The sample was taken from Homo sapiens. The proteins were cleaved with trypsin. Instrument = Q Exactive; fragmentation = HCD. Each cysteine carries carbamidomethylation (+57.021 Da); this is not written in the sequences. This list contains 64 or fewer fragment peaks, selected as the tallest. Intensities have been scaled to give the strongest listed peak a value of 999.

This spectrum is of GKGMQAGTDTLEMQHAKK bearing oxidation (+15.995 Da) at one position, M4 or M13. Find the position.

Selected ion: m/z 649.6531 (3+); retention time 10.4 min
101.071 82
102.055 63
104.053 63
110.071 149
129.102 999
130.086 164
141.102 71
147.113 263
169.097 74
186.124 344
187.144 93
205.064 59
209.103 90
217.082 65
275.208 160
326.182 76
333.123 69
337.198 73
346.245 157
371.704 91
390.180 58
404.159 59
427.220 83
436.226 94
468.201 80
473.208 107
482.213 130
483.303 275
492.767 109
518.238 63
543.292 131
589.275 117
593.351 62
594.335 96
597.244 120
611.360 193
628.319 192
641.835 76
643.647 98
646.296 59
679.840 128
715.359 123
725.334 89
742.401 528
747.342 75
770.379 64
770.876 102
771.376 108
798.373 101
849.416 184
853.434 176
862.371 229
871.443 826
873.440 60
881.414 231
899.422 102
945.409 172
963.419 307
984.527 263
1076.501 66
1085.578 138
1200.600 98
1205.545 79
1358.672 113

The site turns out to be M4: GKGM(ox)QAGTDTLEMQHAKK. ion(s): y6 at 742.401, y7 at 871.443 and b10 at 963.419 | fits: M4 | does not fit: M13.

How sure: very strong
What each peak is: immonium Q (101.071), immonium E (102.055), immonium M (104.053), immonium H (110.071), y1-H2O (129.102), y1-NH3 (130.086), y1 (147.113), b2-NH3 (169.097), b2 (186.124), internal GM(ox) (205.064), internal HA (209.103), internal TD (217.082), y2 (275.208), b4-CH4SO (326.182), internal GM(ox)Q (333.123), internal HAK (337.198), y3 (346.245), y6++ (371.704), b4 (390.180), internal GM(ox)QA (404.159), y7-H2O++ (427.220), y7++ (436.226), internal MQHA (468.201), b10-H2O++ (473.208), b10++ (482.213), y4 (483.303), y8++ (492.767), b5 (518.238), y9++ (543.292), b6 (589.275), y5-NH3 (594.335), y5 (611.360), precursor-CH4SO+++ (628.319), precursor-H2O+++ (643.647), b7 (646.296), y12++ (679.840), y13++ (715.359), y6 (742.401), b8 (747.342), y14-H2O++ (770.379), y14-NH3++ (770.876), y14-NH3++ 13C (771.376), b9-CH4SO (798.373), y16-CH4SO++ (849.416), y7-H2O (853.434), b9 (862.371), y7 (871.443), y16++ (881.414), b10-CH4SO (899.422), b10-H2O (945.409), b10 (963.419), y8 (984.527), b11 (1076.501), y9 (1085.578), y10 (1200.600), b12 (1205.545), y12 (1358.672)